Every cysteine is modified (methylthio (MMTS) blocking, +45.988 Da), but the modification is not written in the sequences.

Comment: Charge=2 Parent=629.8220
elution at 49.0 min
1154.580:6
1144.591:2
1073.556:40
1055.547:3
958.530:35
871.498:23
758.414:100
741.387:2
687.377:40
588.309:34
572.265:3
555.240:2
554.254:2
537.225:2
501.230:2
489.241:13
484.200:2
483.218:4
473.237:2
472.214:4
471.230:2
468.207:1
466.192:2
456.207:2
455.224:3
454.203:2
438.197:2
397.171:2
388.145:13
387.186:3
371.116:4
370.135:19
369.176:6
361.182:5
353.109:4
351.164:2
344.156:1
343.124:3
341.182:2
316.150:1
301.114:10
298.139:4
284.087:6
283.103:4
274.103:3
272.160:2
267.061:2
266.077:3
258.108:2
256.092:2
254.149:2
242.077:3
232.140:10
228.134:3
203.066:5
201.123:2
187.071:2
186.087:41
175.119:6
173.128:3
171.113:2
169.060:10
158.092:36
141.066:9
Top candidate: NADSIAVVQEGR 99%
PTMs: none
Chemical formula: C51H87N17O20
Monoisotopic mass: 1257.6313 Da
Error: -1.5 ppm
Intensity explained: 90%
Bond coverage: 11 of 11
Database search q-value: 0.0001
Order not shown by the fragments: none
Matched peaks:
ion	m/z
y7	758.414
b2	186.087
y10	1073.556
y6	687.377
a2	158.092
y9	958.530
y5	588.309
y8	871.498
b4-H2O	370.135
y4	489.241
b4	388.145
b2-NH3	169.060
y2	232.140
b3	301.114
y1	175.119
b3-NH3	284.087
y3	361.182
int. DS	203.066
b5-H2O	483.218
b4-NH3	371.116
y4-NH3	472.214
int. DSI-H2O	298.139
b3-H2O	283.103
y10-H2O	1055.547
int. ADS	274.103
int. VQ	228.134
int. ADSI	387.186
int. SI-CO	173.128
b6	572.265
int. SIA-H2O	254.149
a5	473.237
int. SIA	272.160
int. ADS-H2O	256.092
y7-NH3	741.387
int. SI	201.123
b6-NH3	555.240
b6-H2O	554.254
b5	501.230
y4-H2O	471.230
y11	1144.591
b5-NH3	484.200
int. AD	187.071
int. QE	258.108
int. AV	171.113
int. DSI	316.150
y3-NH3	344.156

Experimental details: The analysed material came from Marchantia polymorpha. Proteins were cut into peptides with trypsin. Instrument and fragmentation method: Orbitrap Exploris 480, HCD.